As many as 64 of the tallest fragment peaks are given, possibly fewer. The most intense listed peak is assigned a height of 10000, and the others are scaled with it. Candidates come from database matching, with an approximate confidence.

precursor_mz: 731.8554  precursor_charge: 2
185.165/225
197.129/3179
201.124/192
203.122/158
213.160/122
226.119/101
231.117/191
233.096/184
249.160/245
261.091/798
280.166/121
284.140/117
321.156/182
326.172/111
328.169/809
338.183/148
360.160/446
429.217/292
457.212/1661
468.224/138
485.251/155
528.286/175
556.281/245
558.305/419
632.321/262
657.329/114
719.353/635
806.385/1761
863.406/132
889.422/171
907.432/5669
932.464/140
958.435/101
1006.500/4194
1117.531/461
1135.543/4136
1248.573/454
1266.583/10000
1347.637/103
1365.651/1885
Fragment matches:
197.129,b2+
201.124,int(VT)
203.122,int(VM-CO)
231.117,int(VM)
233.096,int(ME-CO)
261.091,int(ME)
321.156,y2-NH3+
328.169,b3+
338.183,y2+
360.160,int(VME)
429.217,a4+
457.212,b4+
468.224,y3-NH3+
485.251,y3+
528.286,a5+
556.281,b5+
632.321,y4+
657.329,b6+
719.353,y5+
806.385,y6+
889.422,y7-H2O+
907.432,y7+
1006.500,y8+
1117.531,y9-H2O+
1135.543,y9+
1248.573,y10-H2O+
1266.583,y10+
1347.637,y11-H2O+
1365.651,y11+
Ranked matches: {"PVMEVTSSFFYR": "almost certain"}
Formula: C68H99N15O19S; Theoretical neutral mass: 1461.6962 Da; Taxon: Saccharomyces cerevisiae; Measured neutral mass: 1461.696 Da; Order not fixed by the main ion series: Y11-R12

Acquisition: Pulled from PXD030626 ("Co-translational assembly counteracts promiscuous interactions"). The sample derives from Saccharomyces cerevisiae. The sample: material: affinity pull-down eluate. The proteins were cleaved with trypsin. The instrument in this experiment was Orbitrap Fusion Lumos. The peak lists were processed by MaxQuant, which moves fragments of known charge to their 1+ m/z.